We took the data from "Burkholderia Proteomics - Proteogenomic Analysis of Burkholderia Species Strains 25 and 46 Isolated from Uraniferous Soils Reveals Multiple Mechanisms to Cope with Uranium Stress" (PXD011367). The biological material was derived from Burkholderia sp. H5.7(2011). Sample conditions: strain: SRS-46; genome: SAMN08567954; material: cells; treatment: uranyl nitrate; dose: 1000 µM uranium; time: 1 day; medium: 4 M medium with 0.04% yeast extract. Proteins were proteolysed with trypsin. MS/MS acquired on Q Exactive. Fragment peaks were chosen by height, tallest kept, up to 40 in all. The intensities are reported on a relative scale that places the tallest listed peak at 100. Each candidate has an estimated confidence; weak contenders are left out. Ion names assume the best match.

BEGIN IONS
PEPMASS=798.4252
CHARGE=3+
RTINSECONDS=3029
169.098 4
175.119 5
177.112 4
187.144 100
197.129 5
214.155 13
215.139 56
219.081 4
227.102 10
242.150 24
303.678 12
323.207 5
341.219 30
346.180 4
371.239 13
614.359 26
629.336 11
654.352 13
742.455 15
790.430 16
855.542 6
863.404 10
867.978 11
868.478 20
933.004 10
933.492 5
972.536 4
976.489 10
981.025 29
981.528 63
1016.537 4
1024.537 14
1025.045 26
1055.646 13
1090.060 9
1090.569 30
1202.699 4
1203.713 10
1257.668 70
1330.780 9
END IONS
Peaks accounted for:
y1	175.119
y3	371.239
y6	614.359
y7	742.455
y8	855.542
y10	1055.646
y12	1330.780
y15^2	867.978
y18^2	1024.537
y19^2	1090.060
b2	215.139
b3	346.180
b2-H2O	197.129
a2	187.144
y15^2 iso1	868.478
y18^2 iso1	1025.045
Assignment: TIMTPDFQEQFSLLKGSVPVR, 0.99
Modified residues: none
Calculated mass: 2392.2461 Da
Intensity explained: 46%
Bonds covered: 10 of 20
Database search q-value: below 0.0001
Order not shown by the fragments: T1-I2, T4-D6, F7-E9, Q10-F11, S12-L13, G16-V18, P19-V20